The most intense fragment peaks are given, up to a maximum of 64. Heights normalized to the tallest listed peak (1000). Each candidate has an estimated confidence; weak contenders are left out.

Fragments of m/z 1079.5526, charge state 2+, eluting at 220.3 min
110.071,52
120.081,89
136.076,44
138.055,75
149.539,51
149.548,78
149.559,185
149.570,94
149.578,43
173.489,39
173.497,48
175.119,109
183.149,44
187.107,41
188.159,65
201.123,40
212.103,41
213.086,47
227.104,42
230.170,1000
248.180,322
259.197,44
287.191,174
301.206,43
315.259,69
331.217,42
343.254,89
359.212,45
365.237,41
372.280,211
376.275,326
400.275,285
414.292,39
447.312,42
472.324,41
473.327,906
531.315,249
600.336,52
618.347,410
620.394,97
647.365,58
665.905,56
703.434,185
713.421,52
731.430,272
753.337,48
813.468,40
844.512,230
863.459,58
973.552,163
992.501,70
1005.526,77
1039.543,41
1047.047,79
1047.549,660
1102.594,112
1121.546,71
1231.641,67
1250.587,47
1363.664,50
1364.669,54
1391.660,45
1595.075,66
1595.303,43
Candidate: [TMT6plex]-GIMSILEEEC[Carbamidomethyl]M[Oxidation]FPK[TMT6plex] [99%]
Formula: C89[13C]8H158N18[15N]2O28S3; Precursor mass error: -0.9 ppm; Intensity explained: 72%; Neutral mass: 2157.091 Da; Peptide ends: one end was not made by the enzyme
Interpreted peaks: y1 = 376.275 | y2 = 473.327 | y3 = 620.394 | b1 = 287.191 | b2 = 400.275 | b3 = 531.315 | b4 = 618.347 | b5 = 731.430 | b6 = 844.512 | b7 = 973.552 | b8 = 1102.594 | b9 = 1231.641 | b10 = 1391.660 | y5-CH4SO = 863.459 | y6-CH4SO = 992.501 | y7-CH4SO = 1121.546 | y8-CH4SO = 1250.587 | y9-CH4SO = 1363.664 | b4-H2O = 600.336 | b5-H2O = 713.421 | a1 = 259.197 | a2 = 372.280 | a5 = 703.434 | prec-CH4SO 2+ = 1047.549 | internal SI = 201.123 | immonium F = 120.081 | whole tag = 230.170 | y9-CH4SO M+1 = 1364.669

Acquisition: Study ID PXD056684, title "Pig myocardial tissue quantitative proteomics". Taxon: Sus scrofa domesticus. Digestion of the proteins employed trypsin. Run on Orbitrap Fusion, fragmented with HCD.